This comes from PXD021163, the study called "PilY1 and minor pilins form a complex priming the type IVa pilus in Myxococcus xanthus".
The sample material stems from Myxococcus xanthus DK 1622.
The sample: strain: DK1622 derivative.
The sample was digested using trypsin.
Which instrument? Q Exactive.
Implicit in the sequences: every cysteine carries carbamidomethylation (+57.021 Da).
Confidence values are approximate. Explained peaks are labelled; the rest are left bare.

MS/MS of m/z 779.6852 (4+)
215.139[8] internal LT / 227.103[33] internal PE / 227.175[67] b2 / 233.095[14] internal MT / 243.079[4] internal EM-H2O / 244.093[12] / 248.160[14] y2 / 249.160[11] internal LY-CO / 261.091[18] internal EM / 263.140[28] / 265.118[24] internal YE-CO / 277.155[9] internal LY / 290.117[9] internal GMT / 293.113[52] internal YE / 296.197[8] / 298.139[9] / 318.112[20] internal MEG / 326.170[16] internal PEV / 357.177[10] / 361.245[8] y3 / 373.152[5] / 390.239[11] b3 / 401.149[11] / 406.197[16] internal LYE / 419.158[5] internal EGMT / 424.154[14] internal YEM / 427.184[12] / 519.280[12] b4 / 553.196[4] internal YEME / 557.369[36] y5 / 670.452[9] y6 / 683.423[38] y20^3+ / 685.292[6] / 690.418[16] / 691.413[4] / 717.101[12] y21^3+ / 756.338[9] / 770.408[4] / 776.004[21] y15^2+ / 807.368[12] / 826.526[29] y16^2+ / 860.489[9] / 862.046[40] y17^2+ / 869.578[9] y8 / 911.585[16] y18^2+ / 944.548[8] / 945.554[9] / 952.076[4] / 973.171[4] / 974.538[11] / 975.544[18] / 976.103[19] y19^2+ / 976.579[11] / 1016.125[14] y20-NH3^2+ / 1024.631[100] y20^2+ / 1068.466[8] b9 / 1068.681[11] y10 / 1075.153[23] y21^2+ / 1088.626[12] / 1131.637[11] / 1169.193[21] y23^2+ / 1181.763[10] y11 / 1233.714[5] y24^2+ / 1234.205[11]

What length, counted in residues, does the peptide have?
Length: 29 residues.

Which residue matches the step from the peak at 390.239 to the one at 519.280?
A difference of 129.041 is observed; it matches glutamate (E), residue mass 129.043.

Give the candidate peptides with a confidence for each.
ILYEMEGMTPEVATGALKLAQAKLPVLTK
P(correct): 99%

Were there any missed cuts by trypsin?
The chain stayed uncut after K18 and K23, which makes 2.